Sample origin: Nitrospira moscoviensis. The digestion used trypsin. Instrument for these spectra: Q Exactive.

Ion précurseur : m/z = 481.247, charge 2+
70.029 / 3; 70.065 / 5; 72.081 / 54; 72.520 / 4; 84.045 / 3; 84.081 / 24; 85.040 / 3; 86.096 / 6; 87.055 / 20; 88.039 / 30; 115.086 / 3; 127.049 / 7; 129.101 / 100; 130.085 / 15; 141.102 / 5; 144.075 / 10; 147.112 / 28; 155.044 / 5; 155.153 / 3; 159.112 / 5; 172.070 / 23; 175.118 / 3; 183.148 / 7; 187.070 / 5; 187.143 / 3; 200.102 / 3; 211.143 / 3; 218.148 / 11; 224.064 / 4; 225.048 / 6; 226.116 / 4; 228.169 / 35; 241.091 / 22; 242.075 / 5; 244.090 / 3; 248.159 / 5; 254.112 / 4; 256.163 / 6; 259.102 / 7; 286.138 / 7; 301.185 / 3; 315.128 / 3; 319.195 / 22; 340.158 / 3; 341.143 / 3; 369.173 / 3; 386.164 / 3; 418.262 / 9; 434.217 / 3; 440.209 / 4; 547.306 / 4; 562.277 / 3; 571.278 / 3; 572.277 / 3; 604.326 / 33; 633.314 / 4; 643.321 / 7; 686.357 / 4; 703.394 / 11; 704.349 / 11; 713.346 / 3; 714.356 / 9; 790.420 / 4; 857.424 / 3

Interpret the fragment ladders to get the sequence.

Precursor m/z = 481.247, charge = 2+, neutral mass = 960.479 Da.

The y ions, taken from the C-terminus, build up from water plus a proton (19.018):
y1 147.112: +128.094 = K
y2 218.148: +71.036 = A
y3 319.195: +101.047 = T
y4 418.262: +99.067 = V
y5 547.306: +129.044 = E
y6 604.326: +57.020 = G
y7 703.394: +99.068 = V
y8 790.420: +87.026 = S
End of the y ladder to MH+: 171.07 = tentatively G + N, order unknown

From the N-terminus, the b series, with one proton (1.007) as its origin:
b2 172.070: +171.063 = tentatively G + N, order unknown
b3 259.102: +87.032 = S

Together the steps give [gap 171.063]SVGEVTAK, with each open stretch written as its mass.

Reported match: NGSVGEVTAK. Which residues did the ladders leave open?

NG weighs 171.064, for the gap of 171.063.
The whole peptide comes to 960.488 Da, against 960.479 measured.

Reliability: 0.99
Identified fragments: 72.081 = Imm-V; 84.045 = Imm-E-H2O; 84.081 = Imm-K-NH3; 87.055 = a1; 129.101 = y1-H2O; 130.085 = y1-NH3; 144.075 = a2; 147.112 = y1; 155.044 = b2-NH3; 172.070 = b2; 187.070 = internal-GE; 218.148 = y2; 241.091 = b3-H2O; 242.075 = b3-NH3; 259.102 = b3; 286.138 = internal-VGE; 301.185 = y3-H2O; 319.195 = y3; 340.158 = b4-H2O; 341.143 = b4-NH3; 418.262 = y4; 547.306 = y5; 604.326 = y6; 703.394 = y7; 790.420 = y8